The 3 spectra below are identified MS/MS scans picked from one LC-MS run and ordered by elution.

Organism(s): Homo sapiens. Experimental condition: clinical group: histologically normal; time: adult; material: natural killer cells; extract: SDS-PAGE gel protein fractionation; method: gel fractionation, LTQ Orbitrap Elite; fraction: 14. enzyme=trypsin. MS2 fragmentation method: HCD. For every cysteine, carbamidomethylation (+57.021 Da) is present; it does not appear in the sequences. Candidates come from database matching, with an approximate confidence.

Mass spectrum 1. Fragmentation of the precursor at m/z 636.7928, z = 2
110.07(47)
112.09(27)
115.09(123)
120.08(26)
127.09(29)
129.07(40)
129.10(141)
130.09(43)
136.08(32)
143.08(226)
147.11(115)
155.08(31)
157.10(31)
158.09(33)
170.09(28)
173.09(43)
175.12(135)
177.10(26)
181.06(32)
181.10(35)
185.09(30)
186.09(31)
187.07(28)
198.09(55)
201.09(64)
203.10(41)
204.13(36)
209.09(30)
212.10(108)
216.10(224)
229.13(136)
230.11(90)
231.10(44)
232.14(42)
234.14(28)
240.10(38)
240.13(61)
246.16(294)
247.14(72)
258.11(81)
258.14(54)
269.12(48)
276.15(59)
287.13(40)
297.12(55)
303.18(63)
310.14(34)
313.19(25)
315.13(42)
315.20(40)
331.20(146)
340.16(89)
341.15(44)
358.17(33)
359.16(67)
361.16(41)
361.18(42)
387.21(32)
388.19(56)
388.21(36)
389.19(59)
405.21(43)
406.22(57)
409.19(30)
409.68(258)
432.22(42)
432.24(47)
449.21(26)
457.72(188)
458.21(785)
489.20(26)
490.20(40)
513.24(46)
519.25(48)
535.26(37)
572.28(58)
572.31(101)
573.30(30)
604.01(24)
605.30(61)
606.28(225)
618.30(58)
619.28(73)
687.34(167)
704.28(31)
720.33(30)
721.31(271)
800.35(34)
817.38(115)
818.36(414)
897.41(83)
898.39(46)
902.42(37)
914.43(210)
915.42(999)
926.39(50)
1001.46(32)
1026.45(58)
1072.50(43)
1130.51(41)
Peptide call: AASQPPN[Deamidated]SSEAGR (confidence 99%)
Calculated mass: 1271.5742 Da | Backbone bonds with an ion: 11 of 12 | Neutral mass: 1271.571 Da | Order taken from the database: none
Explained peaks: 112.09 is Imm-R-NH3, 115.09 is a2, 129.07 is internal AG, 143.08 is b2, 158.09 is y1-NH3, 173.09 is internal EA-CO, 175.12 is y1, 198.09 is internal SQ-H2O, 201.09 is internal EA, 212.10 is b3-H2O, 216.10 is internal SQ, 230.11 is b3, 232.14 is y2, 240.10 is internal EAG-H2O, 258.11 is internal EAG, 269.12 is internal ASQ-H2O, 287.13 is internal ASQ, 303.18 is y3, 310.14 is internal PPN[Deamidated], 340.16 is b4-H2O, 341.15 is b4-NH3, 358.17 is b4, 361.16 is y7++, 409.68 is y8++, 432.22 is y4, 449.21 is y9-H2O++, 458.21 is y9++, 513.24 is y10-H2O++, 519.25 is y5, 606.28 is y6, 704.28 is y7-NH3, 721.31 is y7, 800.35 is y8-H2O, 818.36 is y8, 897.41 is y9-H2O, 898.39 is y9-NH3, 915.42 is y9, 1026.45 is y10-NH3, 1130.51 is y11

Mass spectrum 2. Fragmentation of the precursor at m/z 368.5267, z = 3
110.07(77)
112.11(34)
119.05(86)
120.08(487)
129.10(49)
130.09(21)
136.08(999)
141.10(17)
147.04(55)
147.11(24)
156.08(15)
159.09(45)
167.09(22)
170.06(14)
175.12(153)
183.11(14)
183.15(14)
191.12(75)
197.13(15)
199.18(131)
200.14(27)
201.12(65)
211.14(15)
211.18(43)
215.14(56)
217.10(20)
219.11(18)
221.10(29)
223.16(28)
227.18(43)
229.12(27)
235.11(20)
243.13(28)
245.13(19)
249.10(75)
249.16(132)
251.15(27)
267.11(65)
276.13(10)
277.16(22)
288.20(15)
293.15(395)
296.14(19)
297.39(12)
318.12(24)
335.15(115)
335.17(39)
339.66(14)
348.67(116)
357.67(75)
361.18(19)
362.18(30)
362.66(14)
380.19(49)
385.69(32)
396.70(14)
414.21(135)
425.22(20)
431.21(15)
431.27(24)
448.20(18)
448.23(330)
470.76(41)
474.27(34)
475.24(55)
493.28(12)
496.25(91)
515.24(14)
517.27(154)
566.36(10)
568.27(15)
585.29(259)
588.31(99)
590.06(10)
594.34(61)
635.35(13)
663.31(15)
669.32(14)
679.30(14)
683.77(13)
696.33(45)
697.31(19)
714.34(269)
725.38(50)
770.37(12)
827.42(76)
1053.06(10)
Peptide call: YLLEHLCR (confidence 99%)
Calculated mass: 1102.5593 Da | Backbone bonds with an ion: 7 of 7 | Neutral mass: 1102.558 Da | Order taken from the database: none
Explained peaks: 110.07 is Imm-H, 136.08 is Imm-Y, 175.12 is y1, 199.18 is internal LL-CO, 215.14 is internal LE-CO, 223.16 is internal HL-CO, 227.18 is internal LL, 243.13 is internal LE, 249.10 is internal EH-H2O, 249.16 is a2, 251.15 is internal HL, 267.11 is internal EH, 277.16 is b2, 293.15 is y4++, 318.12 is y2-NH3, 335.15 is y2, 348.67 is y5-H2O++, 357.67 is y5++, 362.18 is internal LEH-H2O, 380.19 is internal LEH, 414.21 is y6++, 431.21 is y3-NH3, 448.23 is y3, 470.76 is y7++, 493.28 is internal LLEH, 568.27 is y4-NH3, 585.29 is y4, 696.33 is y5-H2O, 697.31 is y5-NH3, 714.34 is y5, 827.42 is y6

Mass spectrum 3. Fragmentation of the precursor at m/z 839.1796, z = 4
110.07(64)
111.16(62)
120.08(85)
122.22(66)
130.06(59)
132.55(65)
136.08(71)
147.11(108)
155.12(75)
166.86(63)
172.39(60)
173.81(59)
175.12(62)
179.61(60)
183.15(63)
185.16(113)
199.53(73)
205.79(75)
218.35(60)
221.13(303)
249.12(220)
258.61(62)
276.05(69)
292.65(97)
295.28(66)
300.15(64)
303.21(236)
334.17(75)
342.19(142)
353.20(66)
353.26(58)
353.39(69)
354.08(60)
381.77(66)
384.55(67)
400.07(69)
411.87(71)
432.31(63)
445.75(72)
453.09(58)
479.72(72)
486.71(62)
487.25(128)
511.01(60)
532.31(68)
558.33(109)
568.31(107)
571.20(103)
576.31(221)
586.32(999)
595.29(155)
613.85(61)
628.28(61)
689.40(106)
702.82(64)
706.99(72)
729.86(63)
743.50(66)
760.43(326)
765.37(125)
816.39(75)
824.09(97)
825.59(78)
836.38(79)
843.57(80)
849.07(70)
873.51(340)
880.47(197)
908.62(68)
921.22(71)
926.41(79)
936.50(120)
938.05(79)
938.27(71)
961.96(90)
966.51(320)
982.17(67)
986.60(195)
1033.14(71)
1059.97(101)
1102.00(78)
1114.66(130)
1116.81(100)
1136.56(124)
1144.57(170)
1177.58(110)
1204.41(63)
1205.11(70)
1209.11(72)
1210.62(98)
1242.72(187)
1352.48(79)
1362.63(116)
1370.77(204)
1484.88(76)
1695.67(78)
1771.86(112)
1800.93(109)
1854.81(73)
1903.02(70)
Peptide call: KSEAAVPPWVDTNDEETIQQQILALSADKR with an M+1 precursor (confidence 90%)
Calculated mass: 3351.6947 Da | Backbone bonds with an ion: 15 of 29 | Neutral mass: 3352.689 Da (M+1 peak) | Order taken from the database: K1-A5, P8-W9, D11-I18, S26-D28
Explained peaks: 175.12 is y1, 303.21 is y2, 342.19 is b7++, 487.25 is b5, 558.33 is a6, 568.31 is b6-H2O, 576.31 is y5, 586.32 is b6, 595.29 is internal PPWVD, 689.40 is y6, 760.43 is y7, 873.51 is y8, 926.41 is b17-H2O++, 966.51 is b9, 986.60 is y9, 1114.66 is y10, 1144.57 is y20++, 1242.72 is y11, 1370.77 is y12